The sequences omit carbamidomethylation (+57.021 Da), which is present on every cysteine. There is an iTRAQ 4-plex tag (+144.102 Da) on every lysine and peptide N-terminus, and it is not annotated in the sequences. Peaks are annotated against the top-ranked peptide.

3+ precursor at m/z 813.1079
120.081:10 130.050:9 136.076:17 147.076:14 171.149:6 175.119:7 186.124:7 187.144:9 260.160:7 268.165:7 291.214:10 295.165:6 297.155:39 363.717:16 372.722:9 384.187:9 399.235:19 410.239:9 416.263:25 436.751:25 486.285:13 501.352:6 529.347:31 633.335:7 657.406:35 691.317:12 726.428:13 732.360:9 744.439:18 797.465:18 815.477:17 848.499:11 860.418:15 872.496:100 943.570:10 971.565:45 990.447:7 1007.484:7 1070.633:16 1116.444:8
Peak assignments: 295.165: y2 +IY, 416.263: b3 +ISA, 529.347: b4 +L, 657.406: b5 +Q, 744.439: b6 +S, 815.477: b7 +A, 872.496: b8 +G, 971.565: b9 +V, 1070.633: b10 +V, 726.428: b6-18, 797.465: b7-18, 501.352: a4, 943.570: a9, 297.155: internal PAQ, 384.187: internal SPAQ, 410.239: internal PAQL, 136.076: imm(Y)
Assignment: ISALQSAGVVVSMSPAQLGTTIY
Match probability: 0.90
Chemical formula: C105[13C]3H181N26[15N]O34S
Calculated mass: 2436.3056 Da
Precursor error: -1.5 ppm
From protein: Succinate--CoA ligase [ADP/GDP-forming] subunit alpha, mitochondrial (Suclg1, Q9WUM5)
Location: 315-337
Order taken from the database: I1-A3, V11-T21, I22-Y23

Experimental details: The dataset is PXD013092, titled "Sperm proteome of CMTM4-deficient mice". In terms of species, the sample is from Mus musculus. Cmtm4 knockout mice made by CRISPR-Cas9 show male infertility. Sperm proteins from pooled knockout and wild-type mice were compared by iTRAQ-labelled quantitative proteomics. The proteins underwent trypsin digestion. The spectra were recorded on Q Exactive.